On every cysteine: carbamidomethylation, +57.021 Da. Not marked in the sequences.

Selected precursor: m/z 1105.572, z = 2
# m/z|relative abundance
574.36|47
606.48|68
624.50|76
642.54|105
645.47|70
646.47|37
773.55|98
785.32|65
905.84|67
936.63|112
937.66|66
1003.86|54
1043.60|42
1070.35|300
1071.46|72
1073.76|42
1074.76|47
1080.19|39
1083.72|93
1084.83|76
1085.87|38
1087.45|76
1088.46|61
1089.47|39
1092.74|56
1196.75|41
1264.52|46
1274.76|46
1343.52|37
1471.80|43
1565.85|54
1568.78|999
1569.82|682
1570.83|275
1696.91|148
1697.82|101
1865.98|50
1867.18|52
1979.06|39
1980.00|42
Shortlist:
- VTTVLQPCDLFYQATQLGR: firm
Modified residues: only the fixed ones; Elemental formula: C98H156N26O30S; Share of listed intensity explained: 69%; Bonds covered: 12 of 18; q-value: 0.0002; Source protein: Intermembrane lipid transfer protein VPS13A (Vps13a, Q5H8C4); Taxon: Mus musculus; Precursor neutral mass: 2209.129 Da; Order not shown by the fragments: V1-V4, C8-D9, T15-Q16, G18-R19
Identified fragments: 1568.78 [y(13)]; 1569.82 [y(13) isotope]; 1696.91 [y(14)]; 936.63 [y(8)]; 642.54 [b(6)]; 1697.82 [y(14) isotope]; 773.55 [y(7)]; 1083.72 [y(9)]; 624.50 [b(6)-H2O]; 1084.83 [y(9) isotope]; 645.47 [y(6)]; 905.84 [y(15)++]; 937.66 [y(8) isotope]; 1565.85 [b(13)]; 1865.98 [b(16)]; 574.36 [y(5)]; 1274.76 [b(11)]; 1471.80 [y(12)]; 1980.00 [b(17) isotope]; 1196.75 [y(10)]; 1979.06 [b(17)]; 646.47 [y(6) isotope]

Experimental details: The material is from Mus musculus. Sample conditions: run type: fraction series; material: brain; extract: whole proteome, in-gel tryptic digest; fraction: 2. Protein cleavage by trypsin. The fragmentation method was CID, and the measurements were made on LTQ Orbitrap. The fragment scans are low resolution (about ±0.5 m/z).